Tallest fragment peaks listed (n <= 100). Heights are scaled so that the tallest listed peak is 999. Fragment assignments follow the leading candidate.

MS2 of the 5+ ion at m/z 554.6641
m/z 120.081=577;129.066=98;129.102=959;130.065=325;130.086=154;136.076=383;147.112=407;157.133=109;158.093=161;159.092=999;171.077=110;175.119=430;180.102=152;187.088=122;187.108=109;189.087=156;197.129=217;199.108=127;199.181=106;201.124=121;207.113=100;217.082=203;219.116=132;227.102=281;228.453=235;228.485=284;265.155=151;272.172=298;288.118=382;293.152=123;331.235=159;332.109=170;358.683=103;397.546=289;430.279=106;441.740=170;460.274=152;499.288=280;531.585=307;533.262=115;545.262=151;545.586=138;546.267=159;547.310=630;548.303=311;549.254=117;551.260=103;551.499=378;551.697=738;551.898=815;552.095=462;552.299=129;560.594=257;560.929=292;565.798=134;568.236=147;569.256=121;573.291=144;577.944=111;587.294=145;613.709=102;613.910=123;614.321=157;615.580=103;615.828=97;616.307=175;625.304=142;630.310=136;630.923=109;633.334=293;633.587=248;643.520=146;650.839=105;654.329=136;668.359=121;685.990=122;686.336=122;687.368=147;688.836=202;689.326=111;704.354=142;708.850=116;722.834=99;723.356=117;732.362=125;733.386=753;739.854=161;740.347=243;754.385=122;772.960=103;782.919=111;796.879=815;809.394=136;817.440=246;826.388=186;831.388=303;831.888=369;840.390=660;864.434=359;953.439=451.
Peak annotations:
147.112	y(1) +K
331.235	y(3) +AI
460.274	y(4) +E
547.310	y(5) +S
733.386	y(6) +W
864.434	y(7) +M
217.082	b(2) +TD
332.109	b(3) +D
568.236	b(5) +VH
549.254	b(10)++
739.854	b(14)++
796.879	b(15)++ +N
531.585	b(15)+++
840.390	b(16)++ +S
560.594	b(16)+++
953.439	b(18)++ +PE
129.102	y(1)-H2O
130.086	y(1)-NH3
265.155	y(5)-H2O++
358.683	y(6)-NH3++
831.388	b(16)-H2O++
189.087	a(2)
551.260	precursor-NH3^5
288.118	int(SEA)
159.092	imm. W
560.929	b(16)+++ 13C
831.888	b(16)-H2O++ 13C
Putative peptide: TDDVHAKDNTRPGANSPEMWSEAIK [0.99]
Precursor mass error: +0.6 ppm
Bond coverage: 13 of 24
Source protein: ATP-dependent RNA helicase DDX1 (DDX1, Q92499)
Residues: 466-490
Protein's organism: Homo sapiens
Stretches of unproven order: T1-D2, V4-H5, A6-T10, R11-A14, P17-E18, A23-I24

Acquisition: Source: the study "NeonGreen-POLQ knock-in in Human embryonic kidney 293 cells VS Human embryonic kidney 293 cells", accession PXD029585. The sample was taken from Homo sapiens. Experimental condition: strain: HEK-293T; material: nuclear extract; extract: mNeonGreen-Trap immunoprecipitation. The digestion used trypsin. Instrument: Orbitrap Exploris 480, HCD.